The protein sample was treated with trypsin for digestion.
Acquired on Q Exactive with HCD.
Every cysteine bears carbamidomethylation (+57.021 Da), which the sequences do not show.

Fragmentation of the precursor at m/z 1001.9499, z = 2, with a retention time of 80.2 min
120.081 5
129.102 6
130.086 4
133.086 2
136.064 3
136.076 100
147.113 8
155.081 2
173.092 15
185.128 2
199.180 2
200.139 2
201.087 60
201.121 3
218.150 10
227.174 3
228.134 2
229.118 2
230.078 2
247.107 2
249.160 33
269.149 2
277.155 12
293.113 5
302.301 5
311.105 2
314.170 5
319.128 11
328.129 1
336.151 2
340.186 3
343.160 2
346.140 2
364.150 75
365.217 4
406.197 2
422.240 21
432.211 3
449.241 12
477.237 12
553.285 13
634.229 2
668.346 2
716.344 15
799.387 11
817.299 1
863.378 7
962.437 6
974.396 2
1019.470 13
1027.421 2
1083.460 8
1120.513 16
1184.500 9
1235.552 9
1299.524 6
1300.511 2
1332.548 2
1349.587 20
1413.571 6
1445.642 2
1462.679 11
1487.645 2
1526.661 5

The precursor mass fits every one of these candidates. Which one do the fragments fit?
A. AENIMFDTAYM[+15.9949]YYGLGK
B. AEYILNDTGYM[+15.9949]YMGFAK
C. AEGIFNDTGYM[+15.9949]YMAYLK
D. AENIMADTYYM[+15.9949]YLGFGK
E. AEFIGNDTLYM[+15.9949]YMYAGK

Answer: B, AEYILNDTGYM[+15.9949]YMGFAK. Match counts for b and y ions: 2 for A, 15 for B, 2 for C, 2 for D and 2 for E.

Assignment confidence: 99%
Ions assigned:
120.08  immonium F
129.10  y1-H2O
130.09  y1-NH3
136.08  immonium Y
147.11  y1
173.09  a2
199.18  int IL-CO
200.14  y2-H2O
201.09  b2
201.12  y2-NH3
218.15  y2
227.17  int IL
228.13  int LN
230.08  int ND
249.16  int YI-CO
277.16  int YI
293.11  int EY
311.11  int YM[+15.9949]
336.15  a3
343.16  int LND
346.14  b3-H2O
364.15  b3
365.22  y3
406.20  int EYI
422.24  y4
449.24  a4
477.24  b4
553.29  y5
716.34  y6
863.38  y7
962.44  y8-CH4SO
1019.47  y9-CH4SO
1083.46  y9
1120.51  y10-CH4SO
1184.50  y10
1299.52  y11
1349.59  y12-CH4SO
1413.57  y12
1526.66  y13